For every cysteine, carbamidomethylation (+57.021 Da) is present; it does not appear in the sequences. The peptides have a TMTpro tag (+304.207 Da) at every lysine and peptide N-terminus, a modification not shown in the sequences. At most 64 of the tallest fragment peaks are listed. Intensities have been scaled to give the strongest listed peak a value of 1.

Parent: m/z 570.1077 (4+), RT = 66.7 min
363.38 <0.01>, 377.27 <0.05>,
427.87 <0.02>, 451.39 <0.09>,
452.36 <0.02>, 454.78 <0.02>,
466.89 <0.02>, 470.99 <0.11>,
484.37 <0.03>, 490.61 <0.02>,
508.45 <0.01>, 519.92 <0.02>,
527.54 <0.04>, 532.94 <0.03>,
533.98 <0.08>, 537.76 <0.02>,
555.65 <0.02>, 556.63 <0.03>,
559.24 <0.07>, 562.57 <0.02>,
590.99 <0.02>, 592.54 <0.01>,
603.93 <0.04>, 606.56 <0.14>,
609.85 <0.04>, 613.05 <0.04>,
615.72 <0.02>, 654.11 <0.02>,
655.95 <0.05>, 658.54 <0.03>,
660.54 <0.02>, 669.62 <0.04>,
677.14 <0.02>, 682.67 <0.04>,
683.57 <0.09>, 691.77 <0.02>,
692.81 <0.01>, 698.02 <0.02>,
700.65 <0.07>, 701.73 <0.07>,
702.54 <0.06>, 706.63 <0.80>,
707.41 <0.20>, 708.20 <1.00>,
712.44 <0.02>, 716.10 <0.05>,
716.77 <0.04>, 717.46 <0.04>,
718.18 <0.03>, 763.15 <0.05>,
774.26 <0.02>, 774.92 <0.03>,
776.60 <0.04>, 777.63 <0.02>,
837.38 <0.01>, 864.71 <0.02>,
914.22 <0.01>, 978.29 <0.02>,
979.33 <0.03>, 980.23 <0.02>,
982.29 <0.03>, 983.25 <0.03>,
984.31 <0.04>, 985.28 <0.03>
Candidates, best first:
1. RYETLVGTIGKK (confident)
Molecular formula: C85[13C]21H180N20[15N]6O27 | Monoisotopic mass: 2276.4038 Da | Species: Homo sapiens
Fragment assignments:
451.39,y1
452.36,y1 isotope
470.99,y3 2+
533.98,b6 2+
606.56,y6 2+ or y11 3+
613.05,b8 2+
655.95,y7 2+
763.15,y9 2+

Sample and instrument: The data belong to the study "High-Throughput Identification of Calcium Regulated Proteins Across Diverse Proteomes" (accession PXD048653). The origin of the sample is Homo sapiens. Experimental condition: strain: HEK293T; material: cell lysate, soluble fraction after heating; treatment: thermal gradient 42-62 °C (PISA); fraction: 3. Proteolysis was carried out with trypsin. The spectra come from Orbitrap Eclipse, and fragmentation was by CID. Fragment masses are of low resolution, good to about 0.5 m/z.